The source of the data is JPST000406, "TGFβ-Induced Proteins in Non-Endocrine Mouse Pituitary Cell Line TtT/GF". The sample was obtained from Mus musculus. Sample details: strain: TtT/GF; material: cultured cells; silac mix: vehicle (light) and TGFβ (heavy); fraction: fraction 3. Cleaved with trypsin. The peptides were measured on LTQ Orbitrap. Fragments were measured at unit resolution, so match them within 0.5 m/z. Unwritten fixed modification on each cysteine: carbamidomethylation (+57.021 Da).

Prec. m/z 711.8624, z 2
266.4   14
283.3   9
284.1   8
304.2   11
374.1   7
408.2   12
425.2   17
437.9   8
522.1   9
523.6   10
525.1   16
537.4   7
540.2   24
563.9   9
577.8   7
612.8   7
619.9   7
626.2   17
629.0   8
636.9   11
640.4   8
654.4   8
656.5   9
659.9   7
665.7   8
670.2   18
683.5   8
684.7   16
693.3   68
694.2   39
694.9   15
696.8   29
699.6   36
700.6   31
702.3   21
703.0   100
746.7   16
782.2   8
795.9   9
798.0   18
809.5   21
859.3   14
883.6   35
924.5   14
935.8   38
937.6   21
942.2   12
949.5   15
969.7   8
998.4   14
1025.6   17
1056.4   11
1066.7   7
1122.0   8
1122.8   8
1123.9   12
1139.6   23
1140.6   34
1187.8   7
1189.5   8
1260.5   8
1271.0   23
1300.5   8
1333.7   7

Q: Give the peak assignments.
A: p-H2O++ 703.0 | b(6)-NH3 693.3 | b(6)-NH3 13C 694.2 | y(8) 883.6 | b(4) 540.2 | b(10) 1139.6 | b(7) 809.5 | b(8) 937.6 | b(3) 425.2 | y(2)-H2O 266.4 | y(9) 998.4 | b(3)-NH3 408.2 | y(2) 284.1 | y(11) 1260.5

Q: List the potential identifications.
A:
1) R(+6.02)FDDAVVQSDMK(+6.02) [0.98]

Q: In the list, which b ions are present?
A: b3, b4, b7, b8 and b10.

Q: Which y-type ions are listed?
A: y2, y8, y9 and y11.